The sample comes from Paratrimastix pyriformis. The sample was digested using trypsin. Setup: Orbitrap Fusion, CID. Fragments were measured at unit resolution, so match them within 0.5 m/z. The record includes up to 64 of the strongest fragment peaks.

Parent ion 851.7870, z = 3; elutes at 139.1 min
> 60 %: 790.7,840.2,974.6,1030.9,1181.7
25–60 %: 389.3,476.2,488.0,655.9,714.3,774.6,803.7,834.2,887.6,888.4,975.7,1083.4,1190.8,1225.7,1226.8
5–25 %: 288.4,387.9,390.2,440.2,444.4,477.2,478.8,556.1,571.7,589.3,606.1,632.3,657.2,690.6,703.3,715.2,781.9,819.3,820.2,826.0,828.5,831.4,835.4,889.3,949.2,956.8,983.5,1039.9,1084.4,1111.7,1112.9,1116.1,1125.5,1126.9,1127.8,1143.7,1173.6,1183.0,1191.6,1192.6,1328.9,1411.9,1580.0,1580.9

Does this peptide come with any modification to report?
Yes. Reportable: a TMT 6/10/11-plex tag on the N-terminus.

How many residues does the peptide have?
A total of 22 residues.

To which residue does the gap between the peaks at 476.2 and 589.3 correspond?
The gap is 113.1, which matches leucine or isoleucine (L/I), residue mass 113.1.

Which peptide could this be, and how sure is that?
(+229.16)-TAMVAALSPASVNYEETLSTLR (99%)

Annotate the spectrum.
288.4 is y2, 389.3 is y3, 476.2 is y4, 589.3 is y5, 690.6 is y6, 1111.7 is y9, 1225.7 is y10, 790.7 is y14 2+, 834.2 is y15 2+, 632.3 is b4, 703.3 is b5, 387.9 is b6 2+, 887.6 is b7, 444.4 is b7 2+, 974.6 is b8, 488.0 is b8 2+, 1328.9 is b12, 803.7 is b14 2+, 1039.9 is b18 2+, 1083.4 is b19 2+, 655.9 is b12-H2O 2+, 390.2 is y3 M+1, 477.2 is y4 M+1, 888.4 is b7 M+1, 975.7 is b8 M+1, 1112.9 is y9 M+1